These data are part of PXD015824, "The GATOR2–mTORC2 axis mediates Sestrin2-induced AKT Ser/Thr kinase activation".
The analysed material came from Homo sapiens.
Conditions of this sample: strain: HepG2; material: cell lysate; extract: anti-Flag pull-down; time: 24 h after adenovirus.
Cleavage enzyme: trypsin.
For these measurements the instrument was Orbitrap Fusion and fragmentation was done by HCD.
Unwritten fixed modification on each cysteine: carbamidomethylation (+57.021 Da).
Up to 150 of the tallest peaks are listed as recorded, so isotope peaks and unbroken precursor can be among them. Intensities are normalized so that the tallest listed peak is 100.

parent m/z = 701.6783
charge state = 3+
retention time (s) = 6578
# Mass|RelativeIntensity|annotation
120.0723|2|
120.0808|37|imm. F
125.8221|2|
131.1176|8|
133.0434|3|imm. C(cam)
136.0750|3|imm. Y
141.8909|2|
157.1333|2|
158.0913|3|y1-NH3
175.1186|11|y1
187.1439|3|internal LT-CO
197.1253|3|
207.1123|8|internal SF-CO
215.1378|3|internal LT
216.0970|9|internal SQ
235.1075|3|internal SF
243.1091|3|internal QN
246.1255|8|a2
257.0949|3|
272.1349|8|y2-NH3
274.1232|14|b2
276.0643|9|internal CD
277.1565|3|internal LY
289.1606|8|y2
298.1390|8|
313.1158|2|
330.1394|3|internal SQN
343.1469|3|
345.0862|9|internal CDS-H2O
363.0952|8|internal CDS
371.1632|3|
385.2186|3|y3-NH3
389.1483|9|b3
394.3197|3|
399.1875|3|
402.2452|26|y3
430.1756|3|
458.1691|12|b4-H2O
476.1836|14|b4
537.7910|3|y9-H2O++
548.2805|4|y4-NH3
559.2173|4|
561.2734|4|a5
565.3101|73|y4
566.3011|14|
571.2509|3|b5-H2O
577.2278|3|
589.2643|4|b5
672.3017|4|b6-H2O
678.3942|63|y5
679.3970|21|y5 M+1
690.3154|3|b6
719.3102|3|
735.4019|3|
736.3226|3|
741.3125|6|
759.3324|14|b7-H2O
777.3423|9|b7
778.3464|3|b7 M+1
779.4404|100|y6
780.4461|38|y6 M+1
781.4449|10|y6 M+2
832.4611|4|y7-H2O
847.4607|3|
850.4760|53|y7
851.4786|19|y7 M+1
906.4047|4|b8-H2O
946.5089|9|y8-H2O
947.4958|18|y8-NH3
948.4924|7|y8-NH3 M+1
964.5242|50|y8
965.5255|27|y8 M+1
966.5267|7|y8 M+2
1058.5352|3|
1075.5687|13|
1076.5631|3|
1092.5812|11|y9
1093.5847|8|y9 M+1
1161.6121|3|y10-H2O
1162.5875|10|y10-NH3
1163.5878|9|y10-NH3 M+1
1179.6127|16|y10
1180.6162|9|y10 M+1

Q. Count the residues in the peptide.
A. Length: 18 residues.

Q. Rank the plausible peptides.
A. LCDSLTSFSQNATLYLNR, 99%

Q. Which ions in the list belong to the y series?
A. y1, y2, y3, y4, y5, y6, y7, y8, y9 and y10.